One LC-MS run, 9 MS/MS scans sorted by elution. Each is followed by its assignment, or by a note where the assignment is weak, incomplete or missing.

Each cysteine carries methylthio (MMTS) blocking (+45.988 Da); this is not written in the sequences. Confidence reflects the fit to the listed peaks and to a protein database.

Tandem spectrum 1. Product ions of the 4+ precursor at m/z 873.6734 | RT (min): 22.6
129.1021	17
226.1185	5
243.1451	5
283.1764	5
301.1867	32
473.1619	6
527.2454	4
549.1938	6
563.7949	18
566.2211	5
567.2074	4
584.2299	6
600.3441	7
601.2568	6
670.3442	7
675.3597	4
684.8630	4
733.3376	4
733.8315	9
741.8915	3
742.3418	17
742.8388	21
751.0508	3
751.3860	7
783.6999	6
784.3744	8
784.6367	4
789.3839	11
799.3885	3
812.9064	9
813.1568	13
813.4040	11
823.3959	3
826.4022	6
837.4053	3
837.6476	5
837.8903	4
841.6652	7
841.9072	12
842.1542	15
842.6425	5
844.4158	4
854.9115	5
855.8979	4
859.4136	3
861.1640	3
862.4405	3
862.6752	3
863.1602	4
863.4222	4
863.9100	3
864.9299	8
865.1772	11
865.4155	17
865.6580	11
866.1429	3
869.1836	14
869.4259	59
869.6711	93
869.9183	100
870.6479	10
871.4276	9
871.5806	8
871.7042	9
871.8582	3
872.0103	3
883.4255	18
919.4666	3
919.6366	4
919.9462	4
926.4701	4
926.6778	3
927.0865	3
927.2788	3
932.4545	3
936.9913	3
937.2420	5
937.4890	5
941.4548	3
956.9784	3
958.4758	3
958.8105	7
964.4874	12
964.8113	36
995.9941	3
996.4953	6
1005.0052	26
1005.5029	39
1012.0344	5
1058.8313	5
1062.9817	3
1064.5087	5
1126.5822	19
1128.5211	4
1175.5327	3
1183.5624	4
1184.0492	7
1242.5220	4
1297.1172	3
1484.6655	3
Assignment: EDNNKPGKEDNNKPGQEDGNKPGKEDNNKPGK
Chance of being right: 0.75
Alternative assignments: EDNNKPGKEDNNKPGQEDGNKGPKEDNNKPGK - 0.10; something else - 0.15
These differ by one swap of neighbours.
Interpreted peaks under the best match: 301.1867 = y3 +PGK | 741.8915 = y14++ | 799.3885 = y15++ +D | 863.9100 = y16++ +E | 1005.0052 = y19++ +PGQ | 751.0508 = y21+++ +NK | 473.1619 = b4 | 601.2568 = b5 +K | 883.4255 = b8 +PGK | 742.3418 = b13++ | 1064.5087 = b29+++ | 129.1021 = y1-H2O | 283.1764 = y3-H2O | 854.9115 = y16-H2O++ | 995.9941 = y19-H2O++ | 584.2299 = b5-NH3 | 865.4155 = b8-H2O | 733.3376 = b13-H2O++ | 733.8315 = b13-NH3++ | 742.8388 = b13++ M+1 | 751.3860 = y21+++ M+1 | 996.4953 = y19-H2O++ M+1 | 1005.5029 = y19++ M+1

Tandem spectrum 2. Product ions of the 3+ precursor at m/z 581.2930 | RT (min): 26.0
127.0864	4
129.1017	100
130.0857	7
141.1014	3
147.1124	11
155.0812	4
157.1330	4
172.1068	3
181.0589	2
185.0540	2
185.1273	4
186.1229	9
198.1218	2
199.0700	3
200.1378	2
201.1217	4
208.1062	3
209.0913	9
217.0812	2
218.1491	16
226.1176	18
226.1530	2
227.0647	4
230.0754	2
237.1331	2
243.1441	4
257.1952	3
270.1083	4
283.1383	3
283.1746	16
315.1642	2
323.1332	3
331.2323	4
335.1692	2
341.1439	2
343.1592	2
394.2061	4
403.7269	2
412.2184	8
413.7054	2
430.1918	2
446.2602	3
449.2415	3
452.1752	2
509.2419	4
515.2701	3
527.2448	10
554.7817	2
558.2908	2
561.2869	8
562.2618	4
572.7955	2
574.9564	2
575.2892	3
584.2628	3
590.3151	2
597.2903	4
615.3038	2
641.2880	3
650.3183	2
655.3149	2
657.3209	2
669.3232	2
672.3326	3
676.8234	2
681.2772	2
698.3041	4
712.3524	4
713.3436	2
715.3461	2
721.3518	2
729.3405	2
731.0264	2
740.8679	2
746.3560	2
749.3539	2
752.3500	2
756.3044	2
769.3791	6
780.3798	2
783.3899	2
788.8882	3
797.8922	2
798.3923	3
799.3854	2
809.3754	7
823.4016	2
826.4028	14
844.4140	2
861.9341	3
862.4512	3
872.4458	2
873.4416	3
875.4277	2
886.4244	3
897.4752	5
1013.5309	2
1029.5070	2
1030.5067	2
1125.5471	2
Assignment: no confident match

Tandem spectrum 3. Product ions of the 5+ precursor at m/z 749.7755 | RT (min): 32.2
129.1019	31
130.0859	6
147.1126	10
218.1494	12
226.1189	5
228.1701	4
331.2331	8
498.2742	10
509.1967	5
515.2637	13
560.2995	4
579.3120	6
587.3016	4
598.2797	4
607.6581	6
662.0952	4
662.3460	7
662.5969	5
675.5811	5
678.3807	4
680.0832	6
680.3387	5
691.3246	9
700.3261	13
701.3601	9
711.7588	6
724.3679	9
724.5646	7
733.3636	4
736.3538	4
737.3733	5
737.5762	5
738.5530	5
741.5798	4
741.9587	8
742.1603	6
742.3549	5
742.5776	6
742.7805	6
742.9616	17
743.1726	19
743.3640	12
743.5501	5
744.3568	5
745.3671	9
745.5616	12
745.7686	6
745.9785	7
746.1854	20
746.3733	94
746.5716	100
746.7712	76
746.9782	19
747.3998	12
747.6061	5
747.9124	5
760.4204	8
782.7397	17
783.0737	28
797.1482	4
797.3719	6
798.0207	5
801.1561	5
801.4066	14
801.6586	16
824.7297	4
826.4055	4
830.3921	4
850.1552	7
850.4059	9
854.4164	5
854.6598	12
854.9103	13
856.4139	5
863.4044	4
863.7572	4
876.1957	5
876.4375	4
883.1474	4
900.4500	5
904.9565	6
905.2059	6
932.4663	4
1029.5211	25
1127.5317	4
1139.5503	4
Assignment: EDGNKPSKEDGNKPGKEDGNGVHVVKPGDTVNDIAK
Chance of being right: 0.90
Interpreted peaks: 147.1126 = y1 +K | 218.1494 = y2 +A | 331.2331 = y3 +I | 560.2995 = y5 +ND | 760.4204 = y7 +TV | 932.4663 = y9 +GD | 1029.5211 = y10 +P | 515.2637 = y10++ | 579.3120 = y11++ +K | 678.3807 = y13++ +VV | 498.2742 = y14+++ +H | 782.7397 = y23+++ | 856.4139 = b8 | 700.3261 = b13++ | 797.3719 = b23+++ | 830.3921 = b24+++ +V | 129.1019 = y1-H2O | 130.0859 = y1-NH3 | 691.3246 = b13-H2O++ | 746.3733 = precursor-NH3^5 | 746.5716 = precursor-NH3^5 M+1 | 746.7712 = precursor-NH3^5 M+2 | 746.9782 = precursor-NH3^5 M+3 | 783.0737 = y23+++ M+1

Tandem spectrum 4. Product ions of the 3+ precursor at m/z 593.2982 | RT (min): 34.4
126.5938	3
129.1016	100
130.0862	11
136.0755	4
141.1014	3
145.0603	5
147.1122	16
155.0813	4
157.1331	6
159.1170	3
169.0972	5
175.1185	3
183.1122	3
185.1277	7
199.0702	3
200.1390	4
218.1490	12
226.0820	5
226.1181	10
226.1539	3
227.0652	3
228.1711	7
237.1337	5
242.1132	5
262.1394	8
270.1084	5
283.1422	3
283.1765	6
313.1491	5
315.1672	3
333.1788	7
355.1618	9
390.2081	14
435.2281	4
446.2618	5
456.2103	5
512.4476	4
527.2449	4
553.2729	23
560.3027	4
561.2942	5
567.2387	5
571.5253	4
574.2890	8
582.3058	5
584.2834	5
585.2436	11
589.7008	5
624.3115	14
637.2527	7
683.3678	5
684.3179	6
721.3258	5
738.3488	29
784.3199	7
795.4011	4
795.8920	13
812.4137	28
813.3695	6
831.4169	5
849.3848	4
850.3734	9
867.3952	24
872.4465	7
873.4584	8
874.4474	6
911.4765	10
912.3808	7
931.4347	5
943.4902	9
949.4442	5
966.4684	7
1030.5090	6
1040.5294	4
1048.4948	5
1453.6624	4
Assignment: VKPAADTEVENAYNTR
Chance of being right: 0.99
Interpreted peaks: 175.1185 = y1 +R | 390.2081 = y3 +NT | 553.2729 = y4 +Y | 624.3115 = y5 +A | 738.3488 = y6 +N | 867.3952 = y7 +E | 966.4684 = y8 +V | 1453.6624 = y13 | 228.1711 = b2 +VK | 683.3678 = b7 | 812.4137 = b8 +E | 911.4765 = b9 +V | 1040.5294 = b10 +E | 721.3258 = y6-NH3 | 849.3848 = y7-H2O | 850.3734 = y7-NH3 | 949.4442 = y8-NH3 | 333.1788 = b7-H2O++ | 795.4011 = b8-NH3 | 355.1618 = internal-PAAD | 456.2103 = internal-PAADT | 136.0755 = immonium Y

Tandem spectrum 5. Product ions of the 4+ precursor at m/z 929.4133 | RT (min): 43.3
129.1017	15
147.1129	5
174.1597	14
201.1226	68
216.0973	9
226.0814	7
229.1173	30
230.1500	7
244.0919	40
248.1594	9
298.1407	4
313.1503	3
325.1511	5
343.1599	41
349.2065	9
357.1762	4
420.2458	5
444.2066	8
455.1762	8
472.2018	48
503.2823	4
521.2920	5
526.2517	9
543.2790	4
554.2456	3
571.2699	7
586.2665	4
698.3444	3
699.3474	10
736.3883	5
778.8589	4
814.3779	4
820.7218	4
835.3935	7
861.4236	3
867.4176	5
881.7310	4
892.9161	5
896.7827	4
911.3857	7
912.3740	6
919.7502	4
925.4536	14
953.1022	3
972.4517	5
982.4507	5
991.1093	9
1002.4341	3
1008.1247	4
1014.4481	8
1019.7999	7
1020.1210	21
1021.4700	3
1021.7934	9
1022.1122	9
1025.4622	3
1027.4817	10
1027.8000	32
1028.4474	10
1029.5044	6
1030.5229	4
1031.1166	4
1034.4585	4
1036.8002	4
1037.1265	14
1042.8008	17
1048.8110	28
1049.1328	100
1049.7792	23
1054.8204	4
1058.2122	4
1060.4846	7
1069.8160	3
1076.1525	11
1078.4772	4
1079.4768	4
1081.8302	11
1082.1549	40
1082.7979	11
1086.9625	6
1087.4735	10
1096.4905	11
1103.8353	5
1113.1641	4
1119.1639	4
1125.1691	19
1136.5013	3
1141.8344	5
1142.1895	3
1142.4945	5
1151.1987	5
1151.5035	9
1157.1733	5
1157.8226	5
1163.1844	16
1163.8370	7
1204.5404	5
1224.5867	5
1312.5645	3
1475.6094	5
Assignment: DLNEVSSNVDRGQQSGEDDLNAM[+15.9949]KNDMSQTATTK
Chance of being right: 0.99
Interpreted peaks: 147.1129 = y1 +K | 248.1594 = y2 +T | 349.2065 = y3 +T | 420.2458 = y4 +A | 521.2920 = y5 +T | 736.3883 = y7 +SQ | 867.4176 = y8 +M | 982.4507 = y9 +D | 1096.4905 = y10 +N | 1224.5867 = y11 +K | 778.8589 = y14++ +NAM[+15.9949] | 835.3935 = y15++ +L | 892.9161 = y16++ +D | 1086.9625 = y20++ | 919.7502 = y25+++ | 1019.7999 = y28+++ +SNV | 1048.8110 = y29+++ +S | 1081.8302 = y30+++ +V | 229.1173 = b2 +DL | 343.1599 = b3 +N | 472.2018 = b4 +E | 571.2699 = b5 +V | 129.1017 = y1-H2O | 230.1500 = y2-H2O | 503.2823 = y5-H2O | 1078.4772 = y10-H2O | 1079.4768 = y10-NH3 | 1034.4585 = y19-H2O++ | 1142.4945 = y21-NH3++ | 1312.5645 = y24-H2O++ | 325.1511 = b3-H2O | 455.1762 = b4-NH3 | 554.2456 = b5-NH3 | 201.1226 = a2 | 444.2066 = a4 | 543.2790 = a5 | 357.1762 = internal-LNE | 1087.4735 = y20++ M+1

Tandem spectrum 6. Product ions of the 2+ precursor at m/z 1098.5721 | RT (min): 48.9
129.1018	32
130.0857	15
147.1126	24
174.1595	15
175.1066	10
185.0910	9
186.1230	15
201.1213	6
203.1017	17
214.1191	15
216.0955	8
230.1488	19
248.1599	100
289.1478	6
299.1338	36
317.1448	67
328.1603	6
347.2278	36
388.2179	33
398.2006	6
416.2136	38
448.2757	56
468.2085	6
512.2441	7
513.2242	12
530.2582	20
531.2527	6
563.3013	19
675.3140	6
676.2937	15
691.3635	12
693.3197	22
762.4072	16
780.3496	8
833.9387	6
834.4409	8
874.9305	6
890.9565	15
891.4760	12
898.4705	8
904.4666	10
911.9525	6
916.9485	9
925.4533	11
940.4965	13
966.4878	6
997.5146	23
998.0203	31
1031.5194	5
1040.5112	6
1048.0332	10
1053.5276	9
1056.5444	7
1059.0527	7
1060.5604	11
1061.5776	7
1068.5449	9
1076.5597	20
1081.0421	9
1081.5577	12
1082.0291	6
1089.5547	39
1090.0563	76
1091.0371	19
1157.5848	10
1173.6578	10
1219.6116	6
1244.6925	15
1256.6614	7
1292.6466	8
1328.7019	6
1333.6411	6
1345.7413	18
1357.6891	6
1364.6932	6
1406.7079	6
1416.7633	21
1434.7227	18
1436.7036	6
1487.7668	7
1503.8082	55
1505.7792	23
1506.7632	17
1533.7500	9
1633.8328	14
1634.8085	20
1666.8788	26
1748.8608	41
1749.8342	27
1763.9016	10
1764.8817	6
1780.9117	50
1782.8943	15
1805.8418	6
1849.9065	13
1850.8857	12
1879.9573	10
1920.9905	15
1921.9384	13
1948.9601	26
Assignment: TTNVNYSATALRAAAQDTVTK
Chance of being right: 0.99
Interpreted peaks: 147.1126 = y1 +K | 248.1599 = y2 +T | 347.2278 = y3 +V | 448.2757 = y4 +T | 563.3013 = y5 +D | 691.3635 = y6 +Q | 904.4666 = y9 +AAA | 1060.5604 = y10 +R | 1173.6578 = y11 +L | 1244.6925 = y12 +A | 1345.7413 = y13 +T | 1416.7633 = y14 +A | 1503.8082 = y15 +S | 1666.8788 = y16 +Y | 833.9387 = y16++ | 1780.9117 = y17 +N | 890.9565 = y17++ | 940.4965 = y18++ +V | 997.5146 = y19++ +N | 1048.0332 = y20++ +T | 203.1017 = b2 +TT | 317.1448 = b3 +N | 416.2136 = b4 +V | 530.2582 = b5 +N | 693.3197 = b6 +Y | 780.3496 = b7 +S | 1292.6466 = b12 | 1434.7227 = b14 +AA | 1505.7792 = b15 +A | 1633.8328 = b16 +Q | 1748.8608 = b17 +D | 874.9305 = b17++ | 1849.9065 = b18 +T | 925.4533 = b18++ | 1948.9601 = b19 +V | 129.1018 = y1-H2O | 130.0857 = y1-NH3 | 230.1488 = y2-H2O | 1328.7019 = y13-NH3 | 1763.9016 = y17-NH3 | 185.0910 = b2-H2O | 299.1338 = b3-H2O | 398.2006 = b4-H2O | 512.2441 = b5-H2O | 513.2242 = b5-NH3 | 675.3140 = b6-H2O | 676.2937 = b6-NH3 | 1487.7668 = b15-H2O | 916.9485 = b18-NH3++ | 175.1066 = a2 | 289.1478 = a3 | 388.2179 = a4 | 1089.5547 = precursor-H2O++ | 1090.0563 = precursor-NH3++ | 186.1230 = internal-NV-CO | 201.1213 = internal-TV | 214.1191 = internal-NV | 216.0955 = internal-TN | 328.1603 = internal-NVN | 834.4409 = y16++ M+1 | 998.0203 = y19++ M+1

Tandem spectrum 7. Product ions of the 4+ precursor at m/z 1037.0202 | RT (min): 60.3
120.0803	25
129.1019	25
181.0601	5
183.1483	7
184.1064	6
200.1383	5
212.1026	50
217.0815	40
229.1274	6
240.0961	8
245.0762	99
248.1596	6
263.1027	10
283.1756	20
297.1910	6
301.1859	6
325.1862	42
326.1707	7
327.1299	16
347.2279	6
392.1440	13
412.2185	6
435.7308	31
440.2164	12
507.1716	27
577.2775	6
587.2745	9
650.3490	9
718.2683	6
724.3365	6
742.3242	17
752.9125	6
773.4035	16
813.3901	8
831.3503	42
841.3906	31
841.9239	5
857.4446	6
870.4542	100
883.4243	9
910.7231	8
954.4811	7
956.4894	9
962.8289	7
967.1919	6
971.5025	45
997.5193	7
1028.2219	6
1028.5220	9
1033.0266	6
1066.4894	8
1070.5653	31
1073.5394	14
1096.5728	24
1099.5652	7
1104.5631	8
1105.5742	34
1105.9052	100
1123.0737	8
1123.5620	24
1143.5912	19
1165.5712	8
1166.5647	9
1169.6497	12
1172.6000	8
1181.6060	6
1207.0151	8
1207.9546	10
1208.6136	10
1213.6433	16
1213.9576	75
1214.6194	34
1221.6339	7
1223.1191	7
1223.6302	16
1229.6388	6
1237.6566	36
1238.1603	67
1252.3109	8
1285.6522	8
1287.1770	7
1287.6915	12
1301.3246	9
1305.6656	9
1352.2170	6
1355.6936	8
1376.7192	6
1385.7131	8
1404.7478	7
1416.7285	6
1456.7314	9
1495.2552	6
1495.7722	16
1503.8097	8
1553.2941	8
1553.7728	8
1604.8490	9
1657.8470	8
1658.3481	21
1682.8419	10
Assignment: DEFDPNLPIDGTEEVPGKPGIKNPETGEVVTPPVDDVTK
Chance of being right: 0.99
Interpreted peaks: 248.1596 = y2 +TK | 347.2279 = y3 +V | 577.2775 = y5 +DD | 773.4035 = y7 +PV | 870.4542 = y8 +P | 435.7308 = y8++ | 971.5025 = y9 +T | 1070.5653 = y10 +V | 1169.6497 = y11 +V | 1355.6936 = y13 +GE | 1682.8419 = y16 +PET | 841.9239 = y16++ | 1096.5728 = y21++ | 1237.6566 = y24++ +PGK | 1287.1770 = y25++ +V | 1495.2552 = y29++ | 1657.8470 = y32++ +PID | 1105.5742 = y32+++ | 245.0762 = b2 +DE | 392.1440 = b3 +F | 507.1716 = b4 +D | 718.2683 = b6 +PN | 831.3503 = b7 +L | 129.1019 = y1-H2O | 954.4811 = y9-NH3 | 1166.5647 = b22-NH3++ | 217.0815 = a2 | 184.1064 = internal-PN-CO | 212.1026 = internal-PN | 263.1027 = internal-FD | 283.1756 = internal-PGK | 325.1862 = internal-PNL | 326.1707 = internal-PID | 327.1299 = internal-DPN | 650.3490 = internal-PNLPID | 120.0803 = immonium F | 1105.9052 = y32+++ M+1 | 1238.1603 = y24++ M+1 | 1658.3481 = y32++ M+1

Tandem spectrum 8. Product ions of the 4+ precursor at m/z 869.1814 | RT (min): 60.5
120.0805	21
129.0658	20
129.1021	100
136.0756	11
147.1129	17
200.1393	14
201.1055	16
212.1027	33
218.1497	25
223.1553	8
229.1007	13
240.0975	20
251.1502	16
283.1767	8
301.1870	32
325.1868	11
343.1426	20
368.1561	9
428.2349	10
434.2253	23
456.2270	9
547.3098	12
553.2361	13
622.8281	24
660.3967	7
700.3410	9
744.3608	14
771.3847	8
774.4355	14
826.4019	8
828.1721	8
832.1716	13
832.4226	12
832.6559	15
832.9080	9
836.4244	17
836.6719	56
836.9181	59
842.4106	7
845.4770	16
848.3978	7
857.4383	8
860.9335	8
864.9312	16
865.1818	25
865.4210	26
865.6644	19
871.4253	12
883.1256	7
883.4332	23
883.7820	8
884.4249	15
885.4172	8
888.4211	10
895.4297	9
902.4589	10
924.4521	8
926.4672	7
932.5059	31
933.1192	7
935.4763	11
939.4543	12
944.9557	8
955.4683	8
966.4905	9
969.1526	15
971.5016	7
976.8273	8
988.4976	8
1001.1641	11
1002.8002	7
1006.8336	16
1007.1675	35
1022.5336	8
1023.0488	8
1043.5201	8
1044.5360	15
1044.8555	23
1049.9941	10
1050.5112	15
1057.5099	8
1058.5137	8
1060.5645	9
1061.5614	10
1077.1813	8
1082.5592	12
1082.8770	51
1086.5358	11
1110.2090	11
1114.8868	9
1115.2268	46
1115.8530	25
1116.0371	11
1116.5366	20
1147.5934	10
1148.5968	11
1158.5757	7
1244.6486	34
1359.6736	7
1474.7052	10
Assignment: MPNLNEEQRNGFIQSLKDDPSQSANLLSEAK
Chance of being right: 0.99
Interpreted peaks: 147.1129 = y1 +K | 218.1497 = y2 +A | 434.2253 = y4 +SE | 547.3098 = y5 +L | 660.3967 = y6 +L | 774.4355 = y7 +N | 845.4770 = y8 +A | 932.5059 = y9 +S | 1060.5645 = y10 +Q | 1147.5934 = y11 +S | 1244.6486 = y12 +P | 622.8281 = y12++ | 1359.6736 = y13 +D | 1474.7052 = y14 +D | 1022.5336 = y19++ | 1006.8336 = y27+++ | 1044.5360 = y28+++ +L | 1114.8868 = y30+++ +PN | 836.4244 = y30++++ | 229.1007 = b2 +MP | 343.1426 = b3 +N | 456.2270 = b4 +L | 129.1021 = y1-H2O | 200.1393 = y2-H2O | 201.1055 = a2 | 428.2349 = a4 | 864.9312 = precursor-NH3++++ | 1158.5757 = precursor+++ | 325.1868 = internal-PNL | 120.0805 = immonium F | 836.6719 = y30++++ M+1 | 836.9181 = y30++++ M+2 | 865.1818 = precursor-NH3++++ M+1 | 1007.1675 = y27+++ M+1 | 1061.5614 = y10 M+1 | 1148.5968 = y11 M+1

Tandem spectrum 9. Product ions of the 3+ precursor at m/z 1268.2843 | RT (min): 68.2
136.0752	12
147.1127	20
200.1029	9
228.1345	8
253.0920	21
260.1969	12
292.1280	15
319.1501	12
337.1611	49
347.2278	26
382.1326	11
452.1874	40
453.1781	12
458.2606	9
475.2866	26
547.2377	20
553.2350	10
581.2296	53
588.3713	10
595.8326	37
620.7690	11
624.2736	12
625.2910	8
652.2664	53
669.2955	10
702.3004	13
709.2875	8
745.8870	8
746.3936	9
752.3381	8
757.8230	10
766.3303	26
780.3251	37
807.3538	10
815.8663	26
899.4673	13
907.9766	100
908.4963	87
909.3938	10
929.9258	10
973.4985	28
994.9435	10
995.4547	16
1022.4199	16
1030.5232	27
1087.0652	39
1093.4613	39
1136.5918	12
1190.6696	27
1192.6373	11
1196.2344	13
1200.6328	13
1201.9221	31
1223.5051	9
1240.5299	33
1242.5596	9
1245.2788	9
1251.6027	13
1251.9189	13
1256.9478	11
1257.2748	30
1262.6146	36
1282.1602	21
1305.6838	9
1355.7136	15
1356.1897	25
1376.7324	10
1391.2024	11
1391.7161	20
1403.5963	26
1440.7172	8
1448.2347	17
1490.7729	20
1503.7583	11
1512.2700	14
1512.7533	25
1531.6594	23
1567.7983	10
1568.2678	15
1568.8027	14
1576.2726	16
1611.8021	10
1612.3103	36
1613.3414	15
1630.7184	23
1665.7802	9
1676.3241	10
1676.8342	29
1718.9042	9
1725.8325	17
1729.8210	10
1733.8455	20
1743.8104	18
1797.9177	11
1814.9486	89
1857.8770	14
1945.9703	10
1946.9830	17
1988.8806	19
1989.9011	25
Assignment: AQHDEAQQNAFYQVLNMPNLNADQRNGFIQSLK
Chance of being right: 0.99
Interpreted peaks: 147.1127 = y1 +K | 260.1969 = y2 +L | 347.2278 = y3 +S | 475.2866 = y4 +Q | 588.3713 = y5 +I | 1190.6696 = y10 | 595.8326 = y10++ | 1305.6838 = y11 +D | 1376.7324 = y12 +A | 1490.7729 = y13 +N | 745.8870 = y13++ | 1814.9486 = y16 +PNL | 907.9766 = y16++ | 1945.9703 = y17 +M | 973.4985 = y17++ | 1030.5232 = y18++ +N | 1087.0652 = y19++ +L | 1136.5918 = y20++ +V | 1200.6328 = y21++ +Q | 1282.1602 = y22++ +Y | 1391.2024 = y24++ +AF | 1448.2347 = y25++ +N | 1512.2700 = y26++ +Q | 1576.2726 = y27++ +Q | 1611.8021 = y28++ +A | 1676.3241 = y29++ +E | 1733.8455 = y30++ +D | 1201.9221 = y31+++ +H | 200.1029 = b2 +AQ | 337.1611 = b3 +H | 452.1874 = b4 +D | 581.2296 = b5 +E | 652.2664 = b6 +A | 780.3251 = b7 +Q | 1022.4199 = b9 +QN | 1093.4613 = b10 +A | 547.2377 = b10++ | 1240.5299 = b11 +F | 620.7690 = b11++ | 1403.5963 = b12 +Y | 702.3004 = b12++ | 1531.6594 = b13 +Q | 766.3303 = b13++ | 1630.7184 = b14 +V | 815.8663 = b14++ | 1743.8104 = b15 +L | 1857.8770 = b16 +N | 1988.8806 = b17 +M | 994.9435 = b17++ | 458.2606 = y4-NH3 | 1797.9177 = y16-NH3 | 899.4673 = y16-NH3++ | 1503.7583 = y26-NH3++ | 1567.7983 = y27-NH3++ | 319.1501 = b3-H2O | 1223.5051 = b11-NH3 | 757.8230 = b13-NH3++ | 807.3538 = b14-NH3++ | 553.2350 = a5 | 624.2736 = a6 | 1262.6146 = precursor-NH3+++ | 228.1345 = internal-QV | 253.0920 = internal-HD | 292.1280 = internal-YQ | 382.1326 = internal-HDE | 625.2910 = internal-PNLNAD | 136.0752 = immonium Y | 746.3936 = y13++ M+1 | 1391.7161 = y24++ M+1 | 1612.3103 = y28++ M+1 | 1676.8342 = y29++ M+1 | 1946.9830 = y17 M+1

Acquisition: Protein cleavage by trypsin. Frag. method: HCD.